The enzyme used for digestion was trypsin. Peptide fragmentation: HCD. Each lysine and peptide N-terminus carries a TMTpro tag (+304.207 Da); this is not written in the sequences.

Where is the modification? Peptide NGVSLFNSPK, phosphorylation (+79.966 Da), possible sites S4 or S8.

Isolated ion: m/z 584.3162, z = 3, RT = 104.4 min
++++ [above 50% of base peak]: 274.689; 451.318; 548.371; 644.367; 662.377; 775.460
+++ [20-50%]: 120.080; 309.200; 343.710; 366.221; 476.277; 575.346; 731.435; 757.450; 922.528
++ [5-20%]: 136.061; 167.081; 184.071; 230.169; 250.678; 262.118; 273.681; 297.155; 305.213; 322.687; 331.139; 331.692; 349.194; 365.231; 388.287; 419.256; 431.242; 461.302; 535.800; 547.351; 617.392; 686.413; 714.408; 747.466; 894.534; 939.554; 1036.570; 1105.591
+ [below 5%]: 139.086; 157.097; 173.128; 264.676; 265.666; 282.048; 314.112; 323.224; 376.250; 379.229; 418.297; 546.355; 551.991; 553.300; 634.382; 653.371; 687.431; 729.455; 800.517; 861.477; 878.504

The residue carrying it is S8: NGVSLFNS(ph)PK. b4 at 662.377, b5 at 775.460 and b6 at 922.528: consistent with S8, not with S4.

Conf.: 99%
Annotation:
ion	m/z
imm F	120.080
int. GV	157.097
int. FN	262.118
y2(2+)	274.689
int. NS(ph)	282.048
intact tag	305.213
y3-H3PO4(2+)	309.200
y4-H3PO4(2+)	366.221
b1	419.256
y1	451.318
b2	476.277
a3	547.351
y2	548.371
b3	575.346
y3-H3PO4	617.392
a4	634.382
b4-H2O	644.367
b4	662.377
y4-H3PO4	731.435
a5	747.466
b5-H2O	757.450
b5	775.460
y5-H3PO4	878.504
a6	894.534
b6	922.528
b7	1036.570
b8-H3PO4	1105.591